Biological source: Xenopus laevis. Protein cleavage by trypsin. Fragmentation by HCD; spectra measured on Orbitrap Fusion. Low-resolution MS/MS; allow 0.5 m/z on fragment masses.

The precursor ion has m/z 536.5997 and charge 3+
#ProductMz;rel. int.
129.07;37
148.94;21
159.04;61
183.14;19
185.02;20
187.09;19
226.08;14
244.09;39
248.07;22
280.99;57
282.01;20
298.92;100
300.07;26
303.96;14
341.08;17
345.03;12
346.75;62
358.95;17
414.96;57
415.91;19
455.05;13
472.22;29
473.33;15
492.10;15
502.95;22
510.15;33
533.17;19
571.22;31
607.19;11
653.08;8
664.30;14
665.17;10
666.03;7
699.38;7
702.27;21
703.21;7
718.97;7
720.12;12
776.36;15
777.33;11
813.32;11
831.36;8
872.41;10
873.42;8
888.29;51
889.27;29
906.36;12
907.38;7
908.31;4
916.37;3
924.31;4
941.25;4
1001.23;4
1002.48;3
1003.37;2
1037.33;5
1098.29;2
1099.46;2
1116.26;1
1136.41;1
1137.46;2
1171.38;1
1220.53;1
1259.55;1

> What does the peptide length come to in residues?
14 residues in total.

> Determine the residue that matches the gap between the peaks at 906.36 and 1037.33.
Observed difference: 130.97. Matching residue: methionine (M). Residue mass: 131.04.

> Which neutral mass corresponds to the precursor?
A neutral mass of 1606.777 Da follows from (m/z − 1.00728) × 3.

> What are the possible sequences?
KEHDPIGEMVNNPK, probability 0.99

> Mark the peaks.
| m/z | ion |
|---|---|
| 129.07 | y1-H2O |
| 226.08 | y2-H2O |
| 244.09 | y2 |
| 303.96 | b5^2 |
| 341.08 | y3-NH3 |
| 346.75 | b9^3 |
| 455.05 | y4-NH3 |
| 472.22 | y4 |
| 492.10 | b4-H2O |
| 510.15 | b4 |
| 571.22 | y5 |
| 607.19 | b5 or y11^2 |
| 702.27 | y6 |
| 813.32 | y7-H2O |
| 831.36 | y7 |
| 888.29 | y8 |
| 889.27 | y8 M+1 |
| 906.36 | b8 |
| 907.38 | b8 M+1 |
| 1037.33 | b9 |
| 1136.41 | b10 |

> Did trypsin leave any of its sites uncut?
1, on the C-terminal side of K1.

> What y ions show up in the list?
y2, y4, y5, y6, y7 and y8.

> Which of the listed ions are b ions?
b4, b5, b8, b9 and b10.

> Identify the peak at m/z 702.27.
The signal at m/z 702.27 is annotated y6: the last 6 residues (MVNNPK), charge 1+.